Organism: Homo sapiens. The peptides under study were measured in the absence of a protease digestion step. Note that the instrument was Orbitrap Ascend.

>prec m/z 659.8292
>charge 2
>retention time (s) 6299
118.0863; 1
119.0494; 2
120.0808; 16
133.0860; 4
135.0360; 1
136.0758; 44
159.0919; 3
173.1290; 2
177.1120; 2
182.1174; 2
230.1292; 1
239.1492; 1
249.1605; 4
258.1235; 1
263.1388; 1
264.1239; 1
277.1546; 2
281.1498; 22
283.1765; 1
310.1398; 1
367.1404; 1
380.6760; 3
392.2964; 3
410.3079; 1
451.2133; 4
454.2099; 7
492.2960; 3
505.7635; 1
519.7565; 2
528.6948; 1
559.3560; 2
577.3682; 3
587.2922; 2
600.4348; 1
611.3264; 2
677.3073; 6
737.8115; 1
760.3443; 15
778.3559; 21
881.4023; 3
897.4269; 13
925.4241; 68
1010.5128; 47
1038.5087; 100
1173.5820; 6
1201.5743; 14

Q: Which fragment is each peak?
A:
m/z 118.0863: y1 +V
m/z 281.1498: y2 +Y
m/z 451.2133: b3 +RMY
m/z 677.3073: b5 +PE
m/z 778.3559: b6 +T
m/z 925.4241: b7 +F
m/z 1038.5087: b8 +L
m/z 519.7565: b8²⁺
m/z 1201.5743: b9 +Y
m/z 263.1388: y2-H2O
m/z 760.3443: b6-H2O
m/z 380.6760: b6-H2O²⁺
m/z 454.2099: b7-H2O²⁺
m/z 897.4269: a7
m/z 1010.5128: a8
m/z 1173.5820: a9
m/z 249.1605: int. LY-CO
m/z 277.1546: int. LY
m/z 120.0808: immonium F
m/z 136.0758: immonium Y

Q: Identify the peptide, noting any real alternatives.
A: RMYPETFLYV - 99%

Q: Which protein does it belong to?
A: Dipeptidase 1 (DPEP1, P16444), residues 110 to 119.

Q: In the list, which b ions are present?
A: b3, b5, b6, b7, b8 and b9.